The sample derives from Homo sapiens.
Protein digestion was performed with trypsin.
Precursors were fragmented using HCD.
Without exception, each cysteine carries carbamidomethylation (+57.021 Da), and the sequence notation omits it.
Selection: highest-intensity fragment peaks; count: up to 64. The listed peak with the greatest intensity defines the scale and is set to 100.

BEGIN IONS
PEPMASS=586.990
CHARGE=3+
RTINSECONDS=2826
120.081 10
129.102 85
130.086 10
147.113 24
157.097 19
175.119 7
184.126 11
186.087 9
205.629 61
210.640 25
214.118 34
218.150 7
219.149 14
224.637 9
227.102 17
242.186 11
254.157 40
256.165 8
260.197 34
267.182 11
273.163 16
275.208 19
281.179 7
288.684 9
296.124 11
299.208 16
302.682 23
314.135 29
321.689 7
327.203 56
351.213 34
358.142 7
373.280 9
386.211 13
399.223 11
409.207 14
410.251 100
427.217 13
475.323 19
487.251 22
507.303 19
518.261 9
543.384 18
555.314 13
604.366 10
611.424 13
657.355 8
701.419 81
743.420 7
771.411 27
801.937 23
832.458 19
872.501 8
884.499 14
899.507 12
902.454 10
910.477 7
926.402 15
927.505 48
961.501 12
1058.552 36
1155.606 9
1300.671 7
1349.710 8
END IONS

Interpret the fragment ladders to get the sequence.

Converting the precursor at m/z 586.990 (3+) to neutral mass gives 1757.948 Da.

y ladder, starting at 19.018 for water plus a proton, read from the C-terminus:
y1 147.113: +128.095 = K
y2 275.208: +128.095 = K
y4 475.323: +200.115 = a gap consistent with L/I + S, or T + V
y ion 832.458: +357.135 = an open gap
y ion 961.501: +129.043 = E
y ion 1349.710: +388.209 = an open gap
Difference between MH+ and the last y ion: 409.25 = an open gap

b-ion ladder, read starting at the N-terminus, from a single proton (1.007):
b ion 157.097: +156.090 = a gap consistent with R, or G + V
b ion 410.251: +253.154 = a gap consistent with P + R
b ion 507.303: +97.052 = P
b ion 927.505: +420.202 = an open gap
b ion 1058.552: +131.047 = M
b ion 1155.606: +97.054 = P

Between the cleavages of b 507.303 and y 961.501, by the precursor mass: 291.16 = a gap consistent with K + Y
Between the cleavages of b 1155.606 and y 475.323, by the precursor mass: 129.03 = E

So far the sequence reads [gap 156.090][gap 253.154]P[gap 291.16]EMPE[gap 200.115]KK, with masses in place of the unread parts.

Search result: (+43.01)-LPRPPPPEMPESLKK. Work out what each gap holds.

156.090 = (+43.01)-L (calculated 156.090)
253.154 = PR (calculated 253.154)
291.16 = PPP (calculated 291.158)
200.115 = SL (calculated 200.116)
Calculated mass 1757.950 Da; observed 1757.948 Da.

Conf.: 99%
Fragment matches:
m/z 129.102: a1
m/z 130.086: y1-NH3
m/z 147.113: y1
m/z 157.097: b1
m/z 205.629: b3^2
m/z 227.102: int. PE
m/z 242.186: int. LK
m/z 254.157: b4^2
m/z 275.208: y2
m/z 296.124: int. PES-H2O
m/z 302.682: b5^2
m/z 314.135: int. PES
m/z 351.213: int. PRP
m/z 358.142: int. PEM
m/z 410.251: b3
m/z 427.217: int. PESL
m/z 475.323: y4
m/z 507.303: b4
m/z 518.261: int. PPPPE
m/z 555.314: int. PESLK
m/z 801.937: y14^2
m/z 832.458: y7
m/z 899.507: a8
m/z 910.477: b8-NH3
m/z 927.505: b8
m/z 961.501: y8
m/z 1058.552: b9
m/z 1155.606: b10
m/z 1349.710: y12